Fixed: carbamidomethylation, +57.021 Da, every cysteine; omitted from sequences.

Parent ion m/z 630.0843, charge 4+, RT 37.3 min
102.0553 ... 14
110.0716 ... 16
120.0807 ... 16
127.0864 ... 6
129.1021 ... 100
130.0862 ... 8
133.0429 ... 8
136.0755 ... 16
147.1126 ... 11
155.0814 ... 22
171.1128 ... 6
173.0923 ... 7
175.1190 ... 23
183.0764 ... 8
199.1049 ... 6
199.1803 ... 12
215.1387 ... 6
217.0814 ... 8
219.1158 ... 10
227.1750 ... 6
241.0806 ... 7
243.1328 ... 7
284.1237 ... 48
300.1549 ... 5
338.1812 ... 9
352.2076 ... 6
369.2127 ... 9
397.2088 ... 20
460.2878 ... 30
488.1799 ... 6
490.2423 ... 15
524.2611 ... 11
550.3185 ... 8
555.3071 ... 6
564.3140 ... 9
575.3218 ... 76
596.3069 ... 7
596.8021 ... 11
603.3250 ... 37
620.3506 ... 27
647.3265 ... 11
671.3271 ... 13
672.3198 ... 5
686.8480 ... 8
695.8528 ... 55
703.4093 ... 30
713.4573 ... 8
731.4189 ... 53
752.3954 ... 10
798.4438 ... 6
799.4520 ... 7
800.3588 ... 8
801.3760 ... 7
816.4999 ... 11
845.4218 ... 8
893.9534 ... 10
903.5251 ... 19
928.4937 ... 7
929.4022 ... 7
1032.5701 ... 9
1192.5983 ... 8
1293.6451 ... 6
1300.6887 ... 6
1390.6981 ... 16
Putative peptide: [+42.0106]-RYAGLKPGELPTCESLKDTIAR
Conf.: 99%
Precursor mass error: +0.9 ppm | Share of listed intensity explained: 58% | Cleavages seen: 14 of 21 | Source protein: Phosphoglycerate mutase 2 (PGAM2, P15259) | Residues: 141-162 | Residues the ladder does not order: R1-G4, G8-E9, K17-D18, T19-A21
Labelled peaks:
immonium E: 102.0553
internal-PG-CO: 127.0864
immonium C(cam): 133.0429
immonium Y: 136.0755
internal-PG: 155.0814
internal-GL: 171.1128
y1: 175.1190
internal-TI: 215.1387
internal-ES: 217.0814
internal-EL: 243.1328
internal-PGE: 284.1237
internal-GEL: 300.1549
y6^2+: 352.2076
internal-PGEL: 397.2088
y4: 460.2878
internal-PTCE: 488.1799
b4: 490.2423
b10-H2O^2+: 555.3071
b10^2+: 564.3140
y16^3+: 596.3069
y10^2+: 596.8021
b5: 603.3250
y11^2+: 647.3265
y12-H2O^2+: 686.8480
y12^2+: 695.8528
y6: 703.4093
b6: 731.4189
y13^2+: 752.3954
y7: 816.4999
y15^2+: 845.4218
y16^2+: 893.9534
y8: 903.5251
y9: 1032.5701
y10: 1192.5983
y11: 1293.6451
y12: 1390.6981

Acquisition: Biological source: Homo sapiens. Sample details: material: ejaculated spermatozoa. Digestion enzyme: trypsin. MS/MS fragmentation: HCD.